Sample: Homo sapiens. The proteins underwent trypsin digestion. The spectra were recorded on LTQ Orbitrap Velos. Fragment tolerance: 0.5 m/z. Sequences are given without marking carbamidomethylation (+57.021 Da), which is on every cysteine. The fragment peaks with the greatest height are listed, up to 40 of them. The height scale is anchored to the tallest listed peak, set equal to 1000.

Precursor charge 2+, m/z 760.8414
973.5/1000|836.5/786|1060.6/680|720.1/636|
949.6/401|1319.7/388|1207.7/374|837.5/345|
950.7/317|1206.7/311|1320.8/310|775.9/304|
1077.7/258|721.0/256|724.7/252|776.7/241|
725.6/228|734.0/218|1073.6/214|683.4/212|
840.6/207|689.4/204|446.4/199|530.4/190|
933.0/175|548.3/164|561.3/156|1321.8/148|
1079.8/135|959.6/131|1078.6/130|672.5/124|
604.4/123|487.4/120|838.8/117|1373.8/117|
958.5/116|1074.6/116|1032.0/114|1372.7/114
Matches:
1. (ac)-EAAFSPGQQDWSR - very low, 30%
2. another sequence or form - moderate, 70%
Precursor neutral mass: 1519.668 Da
Matched peaks:
973.5/1000 <y8>|836.5/786 <unknown>|1060.6/680 <y9>|720.1/636 <unknown>|
949.6/401 <unknown>|1319.7/388 <unknown>|1207.7/374 <y10>|837.5/345 <unknown>|
950.7/317 <unknown>|1206.7/311 <unknown>|1320.8/310 <unknown>|775.9/304 <unknown>|
1077.7/258 <unknown>|721.0/256 <unknown>|724.7/252 <unknown>|776.7/241 <unknown>|
725.6/228 <unknown>|734.0/218 <unknown>|1073.6/214 <b10>|683.4/212 <unknown>|
840.6/207 <unknown>|689.4/204 <unknown>|446.4/199 <unknown>|530.4/190 <b5-H2O>|
933.0/175 <unknown>|548.3/164 <b5>|561.3/156 <unknown>|1321.8/148 <unknown>|
1079.8/135 <unknown>|959.6/131 <unknown>|1078.6/130 <unknown>|672.5/124 <unknown>|
604.4/123 <y10^2+>|487.4/120 <y8^2+>|838.8/117 <unknown>|1373.8/117 <unknown>|
958.5/116 <b9>|1074.6/116 <b10 M+1>|1032.0/114 <unknown>|1372.7/114 <unknown>